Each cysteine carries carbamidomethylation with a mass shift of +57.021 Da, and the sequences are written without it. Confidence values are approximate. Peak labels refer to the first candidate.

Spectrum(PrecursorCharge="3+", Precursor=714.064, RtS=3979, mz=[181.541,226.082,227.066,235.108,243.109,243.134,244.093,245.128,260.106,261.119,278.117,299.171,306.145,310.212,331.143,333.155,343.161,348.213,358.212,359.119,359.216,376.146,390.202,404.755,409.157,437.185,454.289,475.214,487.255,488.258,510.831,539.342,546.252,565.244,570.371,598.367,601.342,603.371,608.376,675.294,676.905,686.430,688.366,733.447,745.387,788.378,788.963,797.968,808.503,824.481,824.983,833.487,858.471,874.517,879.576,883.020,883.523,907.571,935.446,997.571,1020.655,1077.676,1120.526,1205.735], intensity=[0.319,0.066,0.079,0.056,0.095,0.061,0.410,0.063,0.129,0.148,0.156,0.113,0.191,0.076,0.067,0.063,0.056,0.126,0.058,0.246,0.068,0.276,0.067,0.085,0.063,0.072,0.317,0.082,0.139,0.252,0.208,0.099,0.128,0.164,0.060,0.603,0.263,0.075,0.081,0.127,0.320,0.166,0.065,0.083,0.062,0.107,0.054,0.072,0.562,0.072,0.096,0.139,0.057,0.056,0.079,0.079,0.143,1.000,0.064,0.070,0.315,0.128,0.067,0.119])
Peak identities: 261.119 is y2+ +QN, 376.146 is y3+ +D, 475.214 is y4+ +V, 546.252 is y5+ +A, 675.294 is y6+ +E, 788.378 is y7+ +L, 935.446 is y8+ +F, 1120.526 is y10+ +GQ, 598.367 is b5+, 348.213 is b6++ +P, 808.503 is b7+ +L, 404.755 is b7++, 907.571 is b8+ +V, 454.289 is b8++, 1020.655 is b9+ +I, 510.831 is b9++, 1077.676 is b10+ +G, 539.342 is b10++, 1205.735 is b11+ +Q, 603.371 is b11++, 676.905 is b12++ +F, 733.447 is b13++ +L, 797.968 is b14++ +E, 833.487 is b15++ +A, 883.020 is b16++ +V, 243.109 is y2-H2O+, 244.093 is y2-NH3+, 359.119 is y3-NH3+, 788.963 is b14-H2O++, 824.481 is b15-H2O++, 570.371 is a5+, 879.576 is a8+, 243.134 is internal LE, 299.171 is internal IGQ, 310.212 is internal PLV, 333.155 is internal GQF, 343.161 is internal VDQ, 390.202 is internal FLE, 608.376 is internal PLVIGQ, 824.983 is b15-H2O++ iso1, 883.523 is b16++ iso1
Peptide candidates:
#1 RIQSIPLVIGQFLEAVDQN, 99%
PTMs: none | Elemental formula: C96H158N26O29 | Cleavages seen: 13 of 18 | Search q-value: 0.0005 | Species: Homo sapiens | Observed mass: 2139.170 Da | Stretches of unproven order: R1-I5, Q18-N19

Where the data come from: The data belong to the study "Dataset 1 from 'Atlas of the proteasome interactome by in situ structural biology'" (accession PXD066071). The analysed material came from Homo sapiens. Recorded for this sample: treatment: in situ SDA crosslinking with UV; fraction: SEC fraction 6. Digest: trypsin. The peptides were measured on Orbitrap Eclipse.